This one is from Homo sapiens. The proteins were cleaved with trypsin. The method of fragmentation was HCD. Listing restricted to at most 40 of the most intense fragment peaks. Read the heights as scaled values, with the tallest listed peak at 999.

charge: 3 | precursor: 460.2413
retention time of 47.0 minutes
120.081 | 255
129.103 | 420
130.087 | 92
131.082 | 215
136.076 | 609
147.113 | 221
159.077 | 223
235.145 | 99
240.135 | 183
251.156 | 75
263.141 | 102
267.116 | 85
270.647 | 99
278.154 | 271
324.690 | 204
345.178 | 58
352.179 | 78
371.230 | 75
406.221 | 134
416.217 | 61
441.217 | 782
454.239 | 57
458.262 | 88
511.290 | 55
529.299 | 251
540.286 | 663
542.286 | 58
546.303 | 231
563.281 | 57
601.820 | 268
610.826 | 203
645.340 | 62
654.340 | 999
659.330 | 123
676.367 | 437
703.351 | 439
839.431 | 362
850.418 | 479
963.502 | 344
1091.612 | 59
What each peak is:
ion	m/z
imm F	120.081
y1-H2O+	129.103
y1-NH3+	130.087
a2+	131.082
imm Y	136.076
y1+	147.113
b2+	159.077
internal YV-CO	235.145
internal YV	263.141
y4++	270.647
y2+	278.154
internal SEK	345.178
y5++	352.179
internal EKI	371.230
b4+	416.217
y3+	441.217
precursor-H2O+++	454.239
internal SEKI	458.262
b5-H2O+	511.290
b5+	529.299
y4+	540.286
b9-H2O++	542.286
y8++	546.303
y9-H2O++	601.820
y9++	610.826
y10-H2O++	645.340
y10++	654.340
b6+	676.367
y5+	703.351
b7+	839.431
y6+	850.418
y7+	963.502
Likeliest peptide: ASEKIFYVYMK (firm, 99%)
PTMs: none | Calculated monoisotopic mass: 1377.7003 Da | Protein match: Protein SSX2 (SSX2, Q16385) | Precursor neutral mass: 1377.702 Da